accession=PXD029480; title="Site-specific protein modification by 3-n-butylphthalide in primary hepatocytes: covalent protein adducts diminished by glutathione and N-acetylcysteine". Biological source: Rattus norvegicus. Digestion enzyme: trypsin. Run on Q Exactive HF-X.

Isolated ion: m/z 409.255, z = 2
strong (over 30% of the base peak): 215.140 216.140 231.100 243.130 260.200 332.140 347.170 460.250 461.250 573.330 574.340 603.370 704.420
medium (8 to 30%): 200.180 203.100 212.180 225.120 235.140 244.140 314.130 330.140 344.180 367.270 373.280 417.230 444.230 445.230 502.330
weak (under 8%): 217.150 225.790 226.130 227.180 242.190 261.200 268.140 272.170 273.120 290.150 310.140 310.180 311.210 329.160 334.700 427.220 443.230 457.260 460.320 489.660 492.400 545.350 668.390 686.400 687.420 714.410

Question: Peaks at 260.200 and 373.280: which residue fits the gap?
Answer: Delta = 113.080; match: leucine or isoleucine (L/I) (residue mass 113.084).

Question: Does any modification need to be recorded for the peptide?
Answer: Nope.

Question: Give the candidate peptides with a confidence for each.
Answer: {"ITTEILK": "98%"}

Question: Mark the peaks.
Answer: 260.20 = y2, 373.28 = y3, 502.33 = y4, 603.37 = y5, 704.42 = y6, 215.14 = b2, 445.23 = b4, 686.40 = y6-H2O, 427.22 = b4-H2O, 344.18 = int TEI